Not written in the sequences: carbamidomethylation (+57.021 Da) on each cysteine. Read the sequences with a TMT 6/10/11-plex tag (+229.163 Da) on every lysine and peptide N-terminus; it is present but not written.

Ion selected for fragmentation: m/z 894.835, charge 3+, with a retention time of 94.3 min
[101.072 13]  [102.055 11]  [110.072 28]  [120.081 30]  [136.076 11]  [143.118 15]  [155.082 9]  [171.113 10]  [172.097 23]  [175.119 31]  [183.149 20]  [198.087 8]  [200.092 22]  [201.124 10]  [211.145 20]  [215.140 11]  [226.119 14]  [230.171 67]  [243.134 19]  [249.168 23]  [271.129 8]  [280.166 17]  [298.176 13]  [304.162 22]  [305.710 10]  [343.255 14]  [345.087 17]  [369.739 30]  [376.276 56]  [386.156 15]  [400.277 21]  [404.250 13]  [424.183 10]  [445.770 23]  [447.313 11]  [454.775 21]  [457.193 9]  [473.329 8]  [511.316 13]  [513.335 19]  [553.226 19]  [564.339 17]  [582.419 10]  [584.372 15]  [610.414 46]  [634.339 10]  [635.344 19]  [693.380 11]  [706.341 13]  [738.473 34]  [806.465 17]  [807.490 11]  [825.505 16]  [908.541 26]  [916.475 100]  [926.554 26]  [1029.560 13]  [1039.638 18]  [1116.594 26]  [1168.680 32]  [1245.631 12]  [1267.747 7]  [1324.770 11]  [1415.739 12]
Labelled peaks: 175.119 (y1+ +R) | 304.162 (y2+ +E) | 706.341 (y6+) | 916.475 (y8+ +PL) | 1029.560 (y9+ +L) | 1116.594 (y10+ +S) | 1245.631 (y11+ +E) | 1415.739 (y13+ +GL) | 343.255 (b1+ +I) | 400.277 (b2+ +G) | 610.414 (b4+ +PL) | 738.473 (b5+ +Q) | 825.505 (b6+ +S) | 926.554 (b7+ +T) | 1039.638 (b8+ +L) | 1168.680 (b9+ +E) | 1267.747 (b10+ +V) | 1324.770 (b11+ +G) | 807.490 (b6-H2O+) | 908.541 (b7-H2O+) | 582.419 (a4+) | 280.166 (internal SLP-H2O) | 298.176 (internal SLP) | 101.072 (imm(Q)) | 102.055 (imm(E)) | 230.171 (whole tag)
Peptide candidates:
1. IGPLQSTLEVGLESLPLSVSEER | 0.99
PTMs: only the fixed ones; Elemental formula: C115[13C]4H201N28[15N]O40; Share of listed intensity explained: 49%; Bonds covered: 17 of 22; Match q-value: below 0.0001; Protein: Ubiquitin-protein ligase E3C (Ube3c, Q80U95); Precursor neutral mass: 2681.483 Da; Stretches of unproven order: P3-L4, P16-L17, S18-E21

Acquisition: organism=Mus musculus. Experimental condition: material: skeletal muscle. Proteolysis was carried out with trypsin. The data come from Q Exactive HF.